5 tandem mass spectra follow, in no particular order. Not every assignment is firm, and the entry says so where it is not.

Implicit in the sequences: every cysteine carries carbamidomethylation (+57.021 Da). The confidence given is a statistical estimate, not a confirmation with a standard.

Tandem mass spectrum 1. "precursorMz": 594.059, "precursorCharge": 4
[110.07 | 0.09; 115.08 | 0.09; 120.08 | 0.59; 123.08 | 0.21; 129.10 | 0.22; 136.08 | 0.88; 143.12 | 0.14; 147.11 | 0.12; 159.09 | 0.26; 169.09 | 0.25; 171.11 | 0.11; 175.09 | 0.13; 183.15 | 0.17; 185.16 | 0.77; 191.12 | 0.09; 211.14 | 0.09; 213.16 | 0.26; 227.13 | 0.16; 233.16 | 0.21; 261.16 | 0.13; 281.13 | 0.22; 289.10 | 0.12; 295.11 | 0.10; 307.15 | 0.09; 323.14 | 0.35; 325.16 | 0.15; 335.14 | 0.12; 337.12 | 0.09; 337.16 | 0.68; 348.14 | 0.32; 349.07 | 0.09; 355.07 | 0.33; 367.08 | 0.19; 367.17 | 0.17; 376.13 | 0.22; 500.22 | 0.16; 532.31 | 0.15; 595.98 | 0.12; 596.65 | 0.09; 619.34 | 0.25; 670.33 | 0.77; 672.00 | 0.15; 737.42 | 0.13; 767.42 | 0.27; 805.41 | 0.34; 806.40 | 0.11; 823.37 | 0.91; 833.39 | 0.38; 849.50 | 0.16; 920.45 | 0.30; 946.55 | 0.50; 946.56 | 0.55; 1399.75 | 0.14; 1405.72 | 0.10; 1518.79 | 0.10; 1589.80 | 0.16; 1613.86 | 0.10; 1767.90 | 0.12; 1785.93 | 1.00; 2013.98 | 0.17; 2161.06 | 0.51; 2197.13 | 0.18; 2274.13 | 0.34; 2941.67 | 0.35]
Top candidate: VLFCPVK[Crotonyl]EALEVDWSGEKAK, 0.30
Peak identities:
[110.07 | 0.09 unassigned; 115.08 | 0.09 unassigned; 120.08 | 0.59 imm(F); 123.08 | 0.21 unassigned; 129.10 | 0.22 y1-H2O; 136.08 | 0.88 unassigned; 143.12 | 0.14 unassigned; 147.11 | 0.12 y1; 159.09 | 0.26 imm(W); 169.09 | 0.25 unassigned; 171.11 | 0.11 unassigned; 175.09 | 0.13 unassigned; 183.15 | 0.17 unassigned; 185.16 | 0.77 a2; 191.12 | 0.09 unassigned; 211.14 | 0.09 unassigned; 213.16 | 0.26 b2; 227.13 | 0.16 unassigned; 233.16 | 0.21 unassigned; 261.16 | 0.13 unassigned; 281.13 | 0.22 unassigned; 289.10 | 0.12 unassigned; 295.11 | 0.10 unassigned; 307.15 | 0.09 unassigned; 323.14 | 0.35 unassigned; 325.16 | 0.15 unassigned; 335.14 | 0.12 unassigned; 337.12 | 0.09 unassigned; 337.16 | 0.68 unassigned; 348.14 | 0.32 unassigned; 349.07 | 0.09 unassigned; 355.07 | 0.33 unassigned; 367.08 | 0.19 unassigned; 367.17 | 0.17 unassigned; 376.13 | 0.22 unassigned; 500.22 | 0.16 unassigned; 532.31 | 0.15 y5; 595.98 | 0.12 unassigned; 596.65 | 0.09 unassigned; 619.34 | 0.25 y6; 670.33 | 0.77 unassigned; 672.00 | 0.15 y17+++; 737.42 | 0.13 unassigned; 767.42 | 0.27 unassigned; 805.41 | 0.34 y7; 806.40 | 0.11 unassigned; 823.37 | 0.91 unassigned; 833.39 | 0.38 unassigned; 849.50 | 0.16 unassigned; 920.45 | 0.30 y8; 946.55 | 0.50 unassigned; 946.56 | 0.55 unassigned; 1399.75 | 0.14 unassigned; 1405.72 | 0.10 unassigned; 1518.79 | 0.10 unassigned; 1589.80 | 0.16 unassigned; 1613.86 | 0.10 unassigned; 1767.90 | 0.12 unassigned; 1785.93 | 1.00 unassigned; 2013.98 | 0.17 y17; 2161.06 | 0.51 y18; 2197.13 | 0.18 unassigned; 2274.13 | 0.34 y19; 2941.67 | 0.35 unassigned]

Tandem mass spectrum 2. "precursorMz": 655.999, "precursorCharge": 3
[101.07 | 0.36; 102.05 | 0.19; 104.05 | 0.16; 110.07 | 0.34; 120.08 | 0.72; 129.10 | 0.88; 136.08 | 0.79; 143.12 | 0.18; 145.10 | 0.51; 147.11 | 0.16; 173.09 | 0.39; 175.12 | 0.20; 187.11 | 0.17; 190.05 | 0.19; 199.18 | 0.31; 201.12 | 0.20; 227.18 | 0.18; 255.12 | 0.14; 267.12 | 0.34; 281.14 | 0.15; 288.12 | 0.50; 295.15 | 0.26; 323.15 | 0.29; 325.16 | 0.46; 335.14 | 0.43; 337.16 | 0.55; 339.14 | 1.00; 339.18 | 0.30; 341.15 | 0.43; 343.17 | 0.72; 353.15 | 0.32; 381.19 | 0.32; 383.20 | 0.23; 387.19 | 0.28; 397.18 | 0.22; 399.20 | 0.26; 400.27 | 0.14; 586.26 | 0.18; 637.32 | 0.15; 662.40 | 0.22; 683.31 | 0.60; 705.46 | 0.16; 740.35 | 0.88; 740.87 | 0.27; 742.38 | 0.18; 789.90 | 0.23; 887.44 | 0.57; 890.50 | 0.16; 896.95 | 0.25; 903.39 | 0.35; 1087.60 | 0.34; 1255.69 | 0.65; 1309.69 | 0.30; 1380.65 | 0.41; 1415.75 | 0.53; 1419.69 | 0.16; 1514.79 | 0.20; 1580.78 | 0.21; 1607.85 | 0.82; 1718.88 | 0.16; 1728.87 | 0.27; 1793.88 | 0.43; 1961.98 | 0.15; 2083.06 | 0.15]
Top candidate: TADVVVMM[Oxidation]LDATKGDVQR as its M+1 isotope, 0.25 / TADVVVM[Oxidation]MLDATKGDVQR as its M+1 isotope, 0.15
Same sequence; the site is what is uncertain.
Peak identities (top candidate):
[101.07 | 0.36 imm(Q); 102.05 | 0.19 unassigned; 104.05 | 0.16 imm(M); 110.07 | 0.34 unassigned; 120.08 | 0.72 unassigned; 129.10 | 0.88 unassigned; 136.08 | 0.79 unassigned; 143.12 | 0.18 unassigned; 145.10 | 0.51 a2; 147.11 | 0.16 unassigned; 173.09 | 0.39 b2; 175.12 | 0.20 y1; 187.11 | 0.17 unassigned; 190.05 | 0.19 unassigned; 199.18 | 0.31 unassigned; 201.12 | 0.20 unassigned; 227.18 | 0.18 unassigned; 255.12 | 0.14 unassigned; 267.12 | 0.34 unassigned; 281.14 | 0.15 unassigned; 288.12 | 0.50 b3; 295.15 | 0.26 unassigned; 323.15 | 0.29 unassigned; 325.16 | 0.46 unassigned; 335.14 | 0.43 unassigned; 337.16 | 0.55 unassigned; 339.14 | 1.00 unassigned; 339.18 | 0.30 unassigned; 341.15 | 0.43 unassigned; 343.17 | 0.72 unassigned; 353.15 | 0.32 unassigned; 381.19 | 0.32 unassigned; 383.20 | 0.23 unassigned; 387.19 | 0.28 b4; 397.18 | 0.22 unassigned; 399.20 | 0.26 unassigned; 400.27 | 0.14 unassigned; 586.26 | 0.18 unassigned; 637.32 | 0.15 unassigned; 662.40 | 0.22 unassigned; 683.31 | 0.60 unassigned; 705.46 | 0.16 unassigned; 740.35 | 0.88 unassigned; 740.87 | 0.27 unassigned; 742.38 | 0.18 unassigned; 789.90 | 0.23 y14++; 887.44 | 0.57 b17-NH3++; 890.50 | 0.16 unassigned; 896.95 | 0.25 y16++; 903.39 | 0.35 unassigned; 1087.60 | 0.34 unassigned; 1255.69 | 0.65 unassigned; 1309.69 | 0.30 unassigned; 1380.65 | 0.41 y12; 1415.75 | 0.53 unassigned; 1419.69 | 0.16 unassigned; 1514.79 | 0.20 y14-CH4SO; 1580.78 | 0.21 unassigned; 1607.85 | 0.82 unassigned; 1718.88 | 0.16 unassigned; 1728.87 | 0.27 unassigned; 1793.88 | 0.43 unassigned; 1961.98 | 0.15 unassigned; 2083.06 | 0.15 unassigned]

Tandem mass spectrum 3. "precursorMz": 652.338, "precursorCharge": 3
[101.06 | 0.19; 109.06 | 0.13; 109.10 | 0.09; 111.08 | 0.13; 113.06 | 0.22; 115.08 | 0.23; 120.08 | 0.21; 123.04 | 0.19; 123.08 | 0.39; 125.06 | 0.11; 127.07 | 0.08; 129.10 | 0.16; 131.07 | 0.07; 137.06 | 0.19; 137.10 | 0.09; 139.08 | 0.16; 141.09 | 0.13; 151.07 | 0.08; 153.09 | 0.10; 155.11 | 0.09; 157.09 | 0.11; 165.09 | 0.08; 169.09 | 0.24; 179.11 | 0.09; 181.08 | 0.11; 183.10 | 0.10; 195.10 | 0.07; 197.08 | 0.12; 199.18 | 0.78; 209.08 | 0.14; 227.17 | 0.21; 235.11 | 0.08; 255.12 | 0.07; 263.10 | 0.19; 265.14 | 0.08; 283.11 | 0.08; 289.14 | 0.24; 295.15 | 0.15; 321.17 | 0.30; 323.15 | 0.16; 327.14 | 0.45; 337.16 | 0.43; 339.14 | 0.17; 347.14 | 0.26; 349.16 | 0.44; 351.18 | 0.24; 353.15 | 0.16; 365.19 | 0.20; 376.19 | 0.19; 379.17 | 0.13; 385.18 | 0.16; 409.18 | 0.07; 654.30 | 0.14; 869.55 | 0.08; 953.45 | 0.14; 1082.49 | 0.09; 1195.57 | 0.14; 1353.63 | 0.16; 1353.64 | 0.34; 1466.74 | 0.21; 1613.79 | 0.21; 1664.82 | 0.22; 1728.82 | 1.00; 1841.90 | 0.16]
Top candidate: IIDFLSALEGFKVM[Oxidation]CK[Crotonyl], 0.45 / IIDFLSALEGFK[Crotonyl]VM[Oxidation]CK, 0.20
Same sequence; the site is what is uncertain.
Peak identities (top candidate):
[101.06 | 0.19 unassigned; 109.06 | 0.13 unassigned; 109.10 | 0.09 unassigned; 111.08 | 0.13 unassigned; 113.06 | 0.22 unassigned; 115.08 | 0.23 unassigned; 120.08 | 0.21 imm(F); 123.04 | 0.19 unassigned; 123.08 | 0.39 unassigned; 125.06 | 0.11 unassigned; 127.07 | 0.08 unassigned; 129.10 | 0.16 unassigned; 131.07 | 0.07 unassigned; 137.06 | 0.19 unassigned; 137.10 | 0.09 unassigned; 139.08 | 0.16 unassigned; 141.09 | 0.13 unassigned; 151.07 | 0.08 unassigned; 153.09 | 0.10 unassigned; 155.11 | 0.09 unassigned; 157.09 | 0.11 unassigned; 165.09 | 0.08 unassigned; 169.09 | 0.24 unassigned; 179.11 | 0.09 unassigned; 181.08 | 0.11 unassigned; 183.10 | 0.10 unassigned; 195.10 | 0.07 unassigned; 197.08 | 0.12 unassigned; 199.18 | 0.78 a2; 209.08 | 0.14 unassigned; 227.17 | 0.21 b2; 235.11 | 0.08 unassigned; 255.12 | 0.07 unassigned; 263.10 | 0.19 unassigned; 265.14 | 0.08 unassigned; 283.11 | 0.08 unassigned; 289.14 | 0.24 unassigned; 295.15 | 0.15 unassigned; 321.17 | 0.30 unassigned; 323.15 | 0.16 unassigned; 327.14 | 0.45 unassigned; 337.16 | 0.43 unassigned; 339.14 | 0.17 unassigned; 347.14 | 0.26 unassigned; 349.16 | 0.44 unassigned; 351.18 | 0.24 unassigned; 353.15 | 0.16 unassigned; 365.19 | 0.20 unassigned; 376.19 | 0.19 internal IDF; 379.17 | 0.13 unassigned; 385.18 | 0.16 unassigned; 409.18 | 0.07 unassigned; 654.30 | 0.14 unassigned; 869.55 | 0.08 unassigned; 953.45 | 0.14 y7; 1082.49 | 0.09 y8; 1195.57 | 0.14 y9; 1353.63 | 0.16 unassigned; 1353.64 | 0.34 y11; 1466.74 | 0.21 y12; 1613.79 | 0.21 y13; 1664.82 | 0.22 y14-CH4SO; 1728.82 | 1.00 y14; 1841.90 | 0.16 y15]

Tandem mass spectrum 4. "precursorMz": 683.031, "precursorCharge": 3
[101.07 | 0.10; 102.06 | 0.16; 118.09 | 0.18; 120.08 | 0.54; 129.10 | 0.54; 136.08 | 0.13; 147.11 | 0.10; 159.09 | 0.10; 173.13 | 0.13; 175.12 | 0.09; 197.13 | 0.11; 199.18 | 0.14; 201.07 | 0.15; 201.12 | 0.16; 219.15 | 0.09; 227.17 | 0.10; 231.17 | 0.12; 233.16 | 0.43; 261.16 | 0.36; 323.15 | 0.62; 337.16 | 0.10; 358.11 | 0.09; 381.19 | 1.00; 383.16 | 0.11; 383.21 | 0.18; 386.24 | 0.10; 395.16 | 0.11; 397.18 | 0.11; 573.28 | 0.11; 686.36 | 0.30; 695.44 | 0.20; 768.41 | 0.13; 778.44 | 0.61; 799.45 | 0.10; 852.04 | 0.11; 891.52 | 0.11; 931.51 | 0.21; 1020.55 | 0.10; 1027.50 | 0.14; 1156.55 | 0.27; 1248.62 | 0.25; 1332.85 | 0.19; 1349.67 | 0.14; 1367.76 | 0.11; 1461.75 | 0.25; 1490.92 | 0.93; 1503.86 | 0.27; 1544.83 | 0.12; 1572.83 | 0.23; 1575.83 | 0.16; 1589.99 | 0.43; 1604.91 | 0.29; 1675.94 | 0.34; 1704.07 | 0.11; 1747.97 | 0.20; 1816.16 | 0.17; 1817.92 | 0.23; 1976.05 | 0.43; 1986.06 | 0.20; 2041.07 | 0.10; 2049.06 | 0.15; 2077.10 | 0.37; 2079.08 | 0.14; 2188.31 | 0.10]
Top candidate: unknown

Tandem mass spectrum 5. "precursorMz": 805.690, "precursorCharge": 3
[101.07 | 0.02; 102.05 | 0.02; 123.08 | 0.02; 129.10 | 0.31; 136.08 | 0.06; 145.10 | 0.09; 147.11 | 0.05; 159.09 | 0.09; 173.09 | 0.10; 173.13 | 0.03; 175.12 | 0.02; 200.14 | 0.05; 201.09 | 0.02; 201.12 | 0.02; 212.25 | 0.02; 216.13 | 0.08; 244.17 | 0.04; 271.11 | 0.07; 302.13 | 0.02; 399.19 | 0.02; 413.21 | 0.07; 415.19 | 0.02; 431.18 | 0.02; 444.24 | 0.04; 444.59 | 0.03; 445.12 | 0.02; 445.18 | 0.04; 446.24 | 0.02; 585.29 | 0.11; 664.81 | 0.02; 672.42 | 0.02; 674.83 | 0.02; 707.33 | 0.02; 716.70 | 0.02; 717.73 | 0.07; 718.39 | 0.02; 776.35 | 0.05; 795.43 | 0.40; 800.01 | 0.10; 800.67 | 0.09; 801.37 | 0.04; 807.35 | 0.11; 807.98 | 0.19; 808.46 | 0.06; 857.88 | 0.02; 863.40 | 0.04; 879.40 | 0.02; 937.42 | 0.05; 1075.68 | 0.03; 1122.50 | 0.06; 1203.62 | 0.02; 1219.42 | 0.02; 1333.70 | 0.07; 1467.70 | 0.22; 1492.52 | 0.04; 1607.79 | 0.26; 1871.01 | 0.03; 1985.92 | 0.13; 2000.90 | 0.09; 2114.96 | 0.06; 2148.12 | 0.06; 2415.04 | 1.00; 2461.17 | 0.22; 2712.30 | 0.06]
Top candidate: WCDK[Crotonyl]SDEDDWSKPLPPSER, 0.35
Peak identities:
[101.07 | 0.02 unassigned; 102.05 | 0.02 imm(E); 123.08 | 0.02 unassigned; 129.10 | 0.31 unassigned; 136.08 | 0.06 unassigned; 145.10 | 0.09 unassigned; 147.11 | 0.05 unassigned; 159.09 | 0.09 imm(W); 173.09 | 0.10 unassigned; 173.13 | 0.03 unassigned; 175.12 | 0.02 y1; 200.14 | 0.05 unassigned; 201.09 | 0.02 unassigned; 201.12 | 0.02 unassigned; 212.25 | 0.02 unassigned; 216.13 | 0.08 unassigned; 244.17 | 0.04 unassigned; 271.11 | 0.07 unassigned; 302.13 | 0.02 unassigned; 399.19 | 0.02 unassigned; 413.21 | 0.07 unassigned; 415.19 | 0.02 unassigned; 431.18 | 0.02 unassigned; 444.24 | 0.04 unassigned; 444.59 | 0.03 unassigned; 445.12 | 0.02 unassigned; 445.18 | 0.04 unassigned; 446.24 | 0.02 unassigned; 585.29 | 0.11 y5; 664.81 | 0.02 unassigned; 672.42 | 0.02 unassigned; 674.83 | 0.02 unassigned; 707.33 | 0.02 unassigned; 716.70 | 0.02 unassigned; 717.73 | 0.07 unassigned; 718.39 | 0.02 unassigned; 776.35 | 0.05 unassigned; 795.43 | 0.40 y7; 800.01 | 0.10 precursor-NH3+++; 800.67 | 0.09 unassigned; 801.37 | 0.04 unassigned; 807.35 | 0.11 unassigned; 807.98 | 0.19 unassigned; 808.46 | 0.06 unassigned; 857.88 | 0.02 unassigned; 863.40 | 0.04 unassigned; 879.40 | 0.02 y15++; 937.42 | 0.05 unassigned; 1075.68 | 0.03 unassigned; 1122.50 | 0.06 unassigned; 1203.62 | 0.02 unassigned; 1219.42 | 0.02 b9; 1333.70 | 0.07 unassigned; 1467.70 | 0.22 unassigned; 1492.52 | 0.04 b11; 1607.79 | 0.26 unassigned; 1871.01 | 0.03 unassigned; 1985.92 | 0.13 unassigned; 2000.90 | 0.09 unassigned; 2114.96 | 0.06 unassigned; 2148.12 | 0.06 unassigned; 2415.04 | 1.00 precursor; 2461.17 | 0.22 unassigned; 2712.30 | 0.06 unassigned]

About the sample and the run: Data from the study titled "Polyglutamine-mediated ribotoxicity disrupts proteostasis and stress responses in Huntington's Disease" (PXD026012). Species in the dataset: Homo sapiens and Mus musculus. Polysome or detergent-resistant aggregate proteins precipitated with methanol-chloroform, reduced, alkylated and trypsin digested in urea. Peptides were separated by nanoLC on a C18 EASY-Spray column and analysed by data-dependent MS/MS on a Q Exactive Plus or Orbitrap Elite. Proteins were cut into peptides with trypsin. Peaks come from MaxQuant's processed lists, in which most multiply charged fragments are given as 1+.